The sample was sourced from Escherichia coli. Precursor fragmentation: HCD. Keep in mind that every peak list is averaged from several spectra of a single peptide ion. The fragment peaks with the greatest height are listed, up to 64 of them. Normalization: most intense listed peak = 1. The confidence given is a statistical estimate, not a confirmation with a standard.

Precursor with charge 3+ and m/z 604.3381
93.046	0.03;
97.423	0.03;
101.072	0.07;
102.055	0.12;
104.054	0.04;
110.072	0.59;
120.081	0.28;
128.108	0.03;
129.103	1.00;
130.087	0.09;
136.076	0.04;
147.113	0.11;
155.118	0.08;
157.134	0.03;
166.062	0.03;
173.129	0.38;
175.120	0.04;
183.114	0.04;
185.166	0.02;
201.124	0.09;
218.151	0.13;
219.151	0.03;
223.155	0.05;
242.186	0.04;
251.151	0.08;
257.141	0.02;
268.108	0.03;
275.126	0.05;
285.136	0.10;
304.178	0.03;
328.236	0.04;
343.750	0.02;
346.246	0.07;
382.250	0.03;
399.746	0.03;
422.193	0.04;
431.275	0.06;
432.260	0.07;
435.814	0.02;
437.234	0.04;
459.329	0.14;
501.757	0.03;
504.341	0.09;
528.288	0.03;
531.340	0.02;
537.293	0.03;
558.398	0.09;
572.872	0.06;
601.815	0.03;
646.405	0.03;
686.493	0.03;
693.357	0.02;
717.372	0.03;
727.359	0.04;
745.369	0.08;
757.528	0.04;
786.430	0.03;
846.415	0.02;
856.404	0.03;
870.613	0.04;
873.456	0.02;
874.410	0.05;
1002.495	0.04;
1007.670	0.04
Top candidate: M(ox)GSEVFHHLAKVLKAK (secure)
Modifications: oxidation on M1
Calculated mass: 1809.9924 Da
Explained intensity: 62%
Cleavages seen: 11 of 15
Taxon: Escherichia coli
Marked peaks: 147.113: y1+ | 218.151: y2+ | 346.246: y3+ | 459.329: y4+ | 558.398: y5+ | 686.493: y6+ | 343.750: y6++ | 757.528: y7+ | 870.613: y8+ | 435.814: y8++ | 1007.670: y9+ | 504.341: y9++ | 572.872: y10++ | 646.405: y11++ | 129.103: y1-H2O+ | 130.087: y1-NH3+ | 201.124: y2-NH3+ | 328.236: y3-H2O+ | 422.193: internal FHH | 102.055: imm E | 104.054: imm M | 110.072: imm H | 120.081: imm F | 219.151: y2+ isotope